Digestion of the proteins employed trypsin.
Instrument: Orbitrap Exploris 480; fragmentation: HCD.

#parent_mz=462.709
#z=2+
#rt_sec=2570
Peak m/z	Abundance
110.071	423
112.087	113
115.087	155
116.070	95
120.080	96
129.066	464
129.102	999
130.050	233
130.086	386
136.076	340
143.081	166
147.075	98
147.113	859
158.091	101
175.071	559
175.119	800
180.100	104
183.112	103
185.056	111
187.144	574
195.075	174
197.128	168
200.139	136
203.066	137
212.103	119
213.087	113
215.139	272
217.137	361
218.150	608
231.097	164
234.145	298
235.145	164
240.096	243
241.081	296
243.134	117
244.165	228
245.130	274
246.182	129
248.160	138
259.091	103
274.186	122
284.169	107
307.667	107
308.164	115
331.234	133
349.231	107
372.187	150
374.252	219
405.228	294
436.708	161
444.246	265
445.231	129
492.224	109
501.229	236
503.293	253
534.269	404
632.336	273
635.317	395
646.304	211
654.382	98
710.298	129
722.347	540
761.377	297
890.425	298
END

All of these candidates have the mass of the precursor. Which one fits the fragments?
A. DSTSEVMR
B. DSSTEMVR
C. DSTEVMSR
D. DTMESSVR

B: DSSTEMVR.

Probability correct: 0.99
What each peak is: {"112.087": "imm. R-NH3", "158.091": "y(1)-NH3", "175.071": "a(2)", "175.119": "y(1)", "185.056": "b(2)-H2O", "203.066": "b(2)", "274.186": "y(2)", "405.228": "y(3)", "534.269": "y(4)", "635.317": "y(5)", "722.347": "y(6)"}